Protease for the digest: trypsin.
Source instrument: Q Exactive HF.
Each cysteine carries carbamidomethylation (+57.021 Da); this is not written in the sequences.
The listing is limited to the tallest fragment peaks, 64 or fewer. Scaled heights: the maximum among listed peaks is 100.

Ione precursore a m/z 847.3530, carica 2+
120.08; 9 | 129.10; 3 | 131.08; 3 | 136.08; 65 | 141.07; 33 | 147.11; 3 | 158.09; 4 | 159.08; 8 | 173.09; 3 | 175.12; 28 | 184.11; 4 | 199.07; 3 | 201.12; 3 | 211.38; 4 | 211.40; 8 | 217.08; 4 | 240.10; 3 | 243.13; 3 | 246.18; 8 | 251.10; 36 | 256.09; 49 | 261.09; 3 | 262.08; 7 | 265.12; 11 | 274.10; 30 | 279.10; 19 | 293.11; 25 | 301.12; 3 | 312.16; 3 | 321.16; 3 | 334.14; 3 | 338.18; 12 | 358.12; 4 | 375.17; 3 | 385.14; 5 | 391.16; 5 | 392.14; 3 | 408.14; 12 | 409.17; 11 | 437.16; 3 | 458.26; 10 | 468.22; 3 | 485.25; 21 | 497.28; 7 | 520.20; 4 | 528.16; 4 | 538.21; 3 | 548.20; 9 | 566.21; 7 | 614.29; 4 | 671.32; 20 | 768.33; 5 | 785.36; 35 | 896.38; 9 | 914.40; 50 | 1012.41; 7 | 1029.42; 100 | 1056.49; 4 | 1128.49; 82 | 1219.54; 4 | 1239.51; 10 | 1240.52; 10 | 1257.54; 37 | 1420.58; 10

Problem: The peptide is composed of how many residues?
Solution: It contains 14 residues.

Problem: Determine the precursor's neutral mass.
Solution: 1692.691 Da, obtained as 2 × (m/z − 1.00728).

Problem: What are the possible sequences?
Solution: GTDYEVDENGEFYR
Confidence: 99%
Alternatives: none

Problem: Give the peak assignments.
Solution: [(120.08, "Imm-F"), (131.08, "a(2)"), (136.08, "Imm-Y"), (141.07, "b(2)-H2O"), (158.09, "y(1)-NH3"), (159.08, "b(2)"), (175.12, "y(1)"), (199.07, "internal TD-H2O"), (217.08, "internal TD"), (251.10, "internal DY-CO"), (256.09, "b(3)-H2O"), (265.12, "internal YE-CO"), (274.10, "b(3)"), (279.10, "internal DY"), (293.11, "internal YE"), (301.12, "internal ENG"), (321.16, "y(2)-NH3"), (334.14, "internal GEF"), (338.18, "y(2)"), (408.14, "internal DYE"), (409.17, "a(4)"), (437.16, "b(4)"), (468.22, "y(3)-NH3"), (485.25, "y(3)"), (538.21, "a(5)"), (548.20, "b(5)-H2O"), (566.21, "b(5)"), (614.29, "y(4)"), (671.32, "y(5)"), (785.36, "y(6)"), (896.38, "y(7)-H2O"), (914.40, "y(7)"), (1012.41, "y(8)-NH3"), (1029.42, "y(8)"), (1128.49, "y(9)"), (1239.51, "y(10)-H2O"), (1240.52, "y(10)-NH3"), (1257.54, "y(10)"), (1420.58, "y(11)")]

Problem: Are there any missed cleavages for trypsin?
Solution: The peptide contains none.

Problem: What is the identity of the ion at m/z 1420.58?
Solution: m/z 1420.58 represents y(11), namely the last 11 residues (YEVDENGEFYR), charge 1+.